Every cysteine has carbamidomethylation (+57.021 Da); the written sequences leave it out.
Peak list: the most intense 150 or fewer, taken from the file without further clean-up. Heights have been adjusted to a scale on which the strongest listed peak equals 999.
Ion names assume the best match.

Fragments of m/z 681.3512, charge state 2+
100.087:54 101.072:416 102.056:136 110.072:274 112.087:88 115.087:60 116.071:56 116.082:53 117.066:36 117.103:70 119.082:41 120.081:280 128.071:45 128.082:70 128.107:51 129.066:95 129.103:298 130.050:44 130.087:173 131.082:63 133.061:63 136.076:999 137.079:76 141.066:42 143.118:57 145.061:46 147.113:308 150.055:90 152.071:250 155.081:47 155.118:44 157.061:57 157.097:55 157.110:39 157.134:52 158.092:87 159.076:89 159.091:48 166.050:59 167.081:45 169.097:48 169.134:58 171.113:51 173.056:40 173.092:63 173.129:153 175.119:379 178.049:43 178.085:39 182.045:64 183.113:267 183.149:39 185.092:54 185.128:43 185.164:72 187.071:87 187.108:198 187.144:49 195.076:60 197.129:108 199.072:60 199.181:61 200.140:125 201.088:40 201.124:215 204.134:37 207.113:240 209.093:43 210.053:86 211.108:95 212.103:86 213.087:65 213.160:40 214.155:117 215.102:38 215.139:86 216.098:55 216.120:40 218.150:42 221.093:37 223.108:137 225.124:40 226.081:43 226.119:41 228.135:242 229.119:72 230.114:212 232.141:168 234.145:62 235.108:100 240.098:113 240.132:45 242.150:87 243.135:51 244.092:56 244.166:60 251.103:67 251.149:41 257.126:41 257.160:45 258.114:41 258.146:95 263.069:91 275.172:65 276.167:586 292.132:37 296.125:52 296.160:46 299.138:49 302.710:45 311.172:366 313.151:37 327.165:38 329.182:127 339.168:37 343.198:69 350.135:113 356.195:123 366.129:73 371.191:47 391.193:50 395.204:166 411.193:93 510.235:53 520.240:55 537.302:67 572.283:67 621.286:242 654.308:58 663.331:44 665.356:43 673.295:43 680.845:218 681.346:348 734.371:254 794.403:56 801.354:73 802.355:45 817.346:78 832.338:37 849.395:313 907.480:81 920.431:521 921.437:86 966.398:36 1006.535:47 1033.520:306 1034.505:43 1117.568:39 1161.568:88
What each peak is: y(1) at 175.119, y(2) at 276.167, y(3) at 391.193, y(4) at 520.240, y(5) at 621.286, y(6) at 734.371, y(7) at 849.395, y(8) at 920.431, y(9) at 1033.520, y(10) at 1161.568, b(2) at 201.124, b(3) at 329.182, y(1)-H2O at 157.110, y(1)-NH3 at 158.092, y(10)-H2O 2+ at 572.283, b(2)-H2O at 183.113, b(3)-H2O at 311.172, a(2) at 173.129, precursor 2+ at 681.346, internal-TQL at 343.198, imm. Q at 101.072, imm. E at 102.056, imm. R-NH3 at 112.087, y(8) isotope at 921.437
Interpretation: VTQLADITEDTR
Confidence: confident, 99%
Could also be: none found
Monoisotopic mass: 1360.6834 Da | Precursor error: +3.2 ppm | Backbone bonds with an ion: 10 of 11 | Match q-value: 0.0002 | Observed mass: 1360.688 Da

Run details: Species in the dataset: Caenorhabditis elegans and Homo sapiens. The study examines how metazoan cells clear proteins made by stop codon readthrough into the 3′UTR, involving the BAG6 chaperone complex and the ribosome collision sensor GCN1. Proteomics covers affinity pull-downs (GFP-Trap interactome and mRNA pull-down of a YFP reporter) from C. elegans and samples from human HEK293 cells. The peptides come from proteins digested with trypsin. Acquired on Q Exactive HF with HCD.